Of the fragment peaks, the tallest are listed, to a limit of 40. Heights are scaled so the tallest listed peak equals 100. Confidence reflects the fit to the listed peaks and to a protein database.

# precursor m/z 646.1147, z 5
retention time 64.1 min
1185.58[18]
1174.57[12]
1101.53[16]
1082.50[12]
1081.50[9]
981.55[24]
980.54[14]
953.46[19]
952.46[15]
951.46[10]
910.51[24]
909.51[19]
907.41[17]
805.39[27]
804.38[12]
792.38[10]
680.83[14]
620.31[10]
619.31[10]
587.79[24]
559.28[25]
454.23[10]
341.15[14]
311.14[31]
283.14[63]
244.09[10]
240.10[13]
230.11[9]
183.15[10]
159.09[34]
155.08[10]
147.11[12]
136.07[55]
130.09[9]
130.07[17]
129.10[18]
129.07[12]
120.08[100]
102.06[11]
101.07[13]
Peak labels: immonium Q 101.07; immonium F 120.08; immonium Y 136.07; int(GP) 155.08; immonium W 159.09; int(QD) 244.09; int(FY-28) 283.14; int(FY) 311.14; y10^2+ 559.28; y11^2+ 587.79; y12^2+ 680.83; y7 792.38; y8 907.41; b11 1101.53; y11 1174.57
Call: FSSHVSGTLGQFYQDVLWGPLDTADDSKR
Chance of being right: 0.90
PTMs: none
Chemical formula: C144H212N38O47
Error: +0.1 ppm
From protein: Inter-alpha-trypsin inhibitor heavy chain H4 (ITIH4, Q3T052)
Precursor neutral mass: 3225.537 Da

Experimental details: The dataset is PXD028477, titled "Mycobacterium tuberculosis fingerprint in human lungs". Species in the dataset: Homo sapiens and Mycobacterium tuberculosis H37Rv. The sample: material: exhaled breath condensate; extract: total protein, trypsin digest. Proteins were subjected to digestion with trypsin. Acquisition was done on Q Exactive HF-X.